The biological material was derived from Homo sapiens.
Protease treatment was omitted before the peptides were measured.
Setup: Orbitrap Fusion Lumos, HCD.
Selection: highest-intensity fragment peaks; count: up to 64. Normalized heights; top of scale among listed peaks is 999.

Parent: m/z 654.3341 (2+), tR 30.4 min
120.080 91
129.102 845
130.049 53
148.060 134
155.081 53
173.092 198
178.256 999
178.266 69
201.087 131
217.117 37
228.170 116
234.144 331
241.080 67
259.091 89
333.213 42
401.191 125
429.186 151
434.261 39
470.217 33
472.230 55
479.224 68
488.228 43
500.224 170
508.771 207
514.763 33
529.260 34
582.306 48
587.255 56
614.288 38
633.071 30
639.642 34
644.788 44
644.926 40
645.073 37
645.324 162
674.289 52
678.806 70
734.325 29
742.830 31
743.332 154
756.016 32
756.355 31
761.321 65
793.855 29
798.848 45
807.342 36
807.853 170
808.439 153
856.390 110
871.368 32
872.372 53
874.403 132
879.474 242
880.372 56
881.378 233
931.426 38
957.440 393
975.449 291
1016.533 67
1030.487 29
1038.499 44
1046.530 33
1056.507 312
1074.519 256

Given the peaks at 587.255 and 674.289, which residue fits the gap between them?
Gap 87.034: serine (S), residue mass 87.032.

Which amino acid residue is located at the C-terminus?
Residue: serine (S).

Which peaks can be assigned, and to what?
m/z 234.144: y2
m/z 333.213: y3
m/z 434.261: y4
m/z 808.439: y8
m/z 879.474: y9
m/z 1016.533: y10
m/z 508.771: y10++
m/z 582.306: y11++
m/z 429.186: b4
m/z 500.224: b5
m/z 587.255: b6
m/z 674.289: b7
m/z 761.321: b8
m/z 874.403: b9
m/z 975.449: b10
m/z 488.228: b10++
m/z 1074.519: b11
m/z 217.117: y2-NH3
m/z 856.390: b9-H2O
m/z 957.440: b10-H2O
m/z 479.224: b10-H2O++
m/z 1056.507: b11-H2O
m/z 401.191: a4
m/z 472.230: a5
m/z 1046.530: a11
m/z 645.324: precursor-H2O++
m/z 228.170: int. VK
m/z 120.080: imm(F)

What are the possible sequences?
GSFHASSSLTVKS 99%

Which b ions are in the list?
b4, b5, b6, b7, b8, b9, b10 and b11.

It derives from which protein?
IgG receptor FcRn large subunit p51 (FCGRT, P55899), residues 255 to 267.

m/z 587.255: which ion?
Ion: b6. m/z: 587.255. Corresponds to the first 6 residues (GSFHAS), charge 1+.

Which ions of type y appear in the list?
y2, y3, y4, y8, y9, y10 and y11.